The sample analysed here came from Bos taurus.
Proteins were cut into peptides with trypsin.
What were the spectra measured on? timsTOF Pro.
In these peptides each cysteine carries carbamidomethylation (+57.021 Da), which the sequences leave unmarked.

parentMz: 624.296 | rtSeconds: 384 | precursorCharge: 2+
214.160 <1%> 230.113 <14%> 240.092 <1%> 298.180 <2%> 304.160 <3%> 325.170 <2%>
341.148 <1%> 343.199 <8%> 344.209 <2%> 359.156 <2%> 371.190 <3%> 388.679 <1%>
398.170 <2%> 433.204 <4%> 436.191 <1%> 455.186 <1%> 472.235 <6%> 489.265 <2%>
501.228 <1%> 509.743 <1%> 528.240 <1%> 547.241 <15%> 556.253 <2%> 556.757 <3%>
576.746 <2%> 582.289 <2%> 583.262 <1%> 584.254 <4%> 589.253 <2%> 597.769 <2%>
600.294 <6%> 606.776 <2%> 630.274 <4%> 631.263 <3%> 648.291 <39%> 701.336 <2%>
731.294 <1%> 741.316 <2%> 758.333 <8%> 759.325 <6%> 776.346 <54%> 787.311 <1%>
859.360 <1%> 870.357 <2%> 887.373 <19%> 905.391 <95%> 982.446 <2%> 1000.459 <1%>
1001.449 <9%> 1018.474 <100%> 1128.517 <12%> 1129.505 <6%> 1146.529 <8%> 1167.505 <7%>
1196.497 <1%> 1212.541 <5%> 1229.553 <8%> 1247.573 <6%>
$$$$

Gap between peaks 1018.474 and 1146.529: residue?
That is a gap of 128.055, so it matches glutamine (Q) (residue mass 128.059).

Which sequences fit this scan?
#1 TQIEQTNEER, probability 0.99

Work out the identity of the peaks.
- b2, 230.113
- y2, 304.160
- b3, 343.199
- EQT internal, 359.156
- QIE internal, 371.190
- y6^2, 388.679
- y3, 433.204
- b4, 472.235
- y8-NH3^2, 501.228
- y8^2, 509.743
- y4, 547.241
- b5-H2O, 582.289
- b5-NH3, 583.262
- b5, 600.294
- y5-H2O, 630.274
- y5-NH3, 631.263
- y5, 648.291
- b6, 701.336
- y6-H2O, 758.333
- y6-NH3, 759.325
- y6, 776.346
- y7-H2O, 887.373
- y7, 905.391
- y8-H2O, 1000.459
- y8-NH3, 1001.449
- y8, 1018.474
- y9-H2O, 1128.517
- y9-NH3, 1129.505
- y9, 1146.529
- parent, 1247.573

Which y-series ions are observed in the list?
y2, y3, y4, y5, y6, y7, y8 and y9.

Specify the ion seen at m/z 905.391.
Peak m/z 905.391 -> y7: the last 7 residues (EQTNEER), charge 1+.

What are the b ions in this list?
b2, b3, b4, b5 and b6.